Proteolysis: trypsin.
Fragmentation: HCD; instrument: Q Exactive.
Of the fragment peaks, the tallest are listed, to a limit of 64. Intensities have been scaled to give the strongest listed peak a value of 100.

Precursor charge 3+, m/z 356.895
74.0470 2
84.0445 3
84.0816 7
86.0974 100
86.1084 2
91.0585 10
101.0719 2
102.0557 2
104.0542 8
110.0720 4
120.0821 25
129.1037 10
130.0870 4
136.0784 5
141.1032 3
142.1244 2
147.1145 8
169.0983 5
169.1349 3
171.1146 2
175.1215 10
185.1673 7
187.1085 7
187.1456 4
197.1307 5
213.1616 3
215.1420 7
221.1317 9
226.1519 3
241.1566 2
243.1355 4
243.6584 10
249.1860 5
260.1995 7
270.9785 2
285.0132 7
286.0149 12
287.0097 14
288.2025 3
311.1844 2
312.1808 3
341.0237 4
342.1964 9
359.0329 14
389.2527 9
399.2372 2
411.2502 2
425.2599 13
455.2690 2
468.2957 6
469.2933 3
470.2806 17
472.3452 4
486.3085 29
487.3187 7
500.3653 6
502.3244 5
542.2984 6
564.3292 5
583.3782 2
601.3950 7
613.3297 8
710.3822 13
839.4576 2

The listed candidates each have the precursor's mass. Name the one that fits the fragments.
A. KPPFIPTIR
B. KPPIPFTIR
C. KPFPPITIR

A - KPPFIPTIR.

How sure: confident, 99%
Fragment ions:
imm. K-NH3 84.0816
imm. L/I 86.0974
imm. F 120.0821
y1 175.1215
internal TI-CO 187.1456
internal TI-H2O 197.1307
internal TI 215.1420
b2 226.1519
y4^2 243.6584
y2 288.2025
y3 389.2527
internal PPFI 455.2690
y4-H2O 468.2957
b4 470.2806
y4 486.3085